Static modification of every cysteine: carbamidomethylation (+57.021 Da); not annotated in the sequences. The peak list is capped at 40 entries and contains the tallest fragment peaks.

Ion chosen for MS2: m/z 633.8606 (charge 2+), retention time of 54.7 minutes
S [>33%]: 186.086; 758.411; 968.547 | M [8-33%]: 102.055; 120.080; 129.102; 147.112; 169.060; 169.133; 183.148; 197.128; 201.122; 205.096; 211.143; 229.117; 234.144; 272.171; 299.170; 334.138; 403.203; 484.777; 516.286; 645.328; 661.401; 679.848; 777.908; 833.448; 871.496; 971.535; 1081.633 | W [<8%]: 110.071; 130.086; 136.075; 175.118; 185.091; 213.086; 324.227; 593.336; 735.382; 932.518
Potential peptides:
* GQLPLLELGNGR (99%)
Molecular formula: C55H95N17O17; Bond coverage: 8 of 11; Observed mass: 1265.707 Da; Specificity: one end was not made by the enzyme
Annotated peaks: Imm-E = 102.055; b2-17 = 169.060; y1 = 175.118; LP-28 internal = 183.148; b2 = 186.086; LP internal = 211.143; b3 = 299.170; LPL internal = 324.227; y4 = 403.203; y9^2+ = 484.777; y5 = 516.286; y6 = 645.328; y7 = 758.411; y8 = 871.496; y9 = 968.547; y10 = 1081.633

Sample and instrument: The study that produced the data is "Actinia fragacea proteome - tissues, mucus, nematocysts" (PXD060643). Species sampled: Actinia fragacea. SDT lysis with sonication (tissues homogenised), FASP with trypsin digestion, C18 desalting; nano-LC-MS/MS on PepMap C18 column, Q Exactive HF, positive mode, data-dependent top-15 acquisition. Sample details: extract: SDT buffer protein extract, trypsin digest. The peptides result from digestion with trypsin. The peptide ions were fragmented by HCD; the mass spectrometer was Q Exactive HF.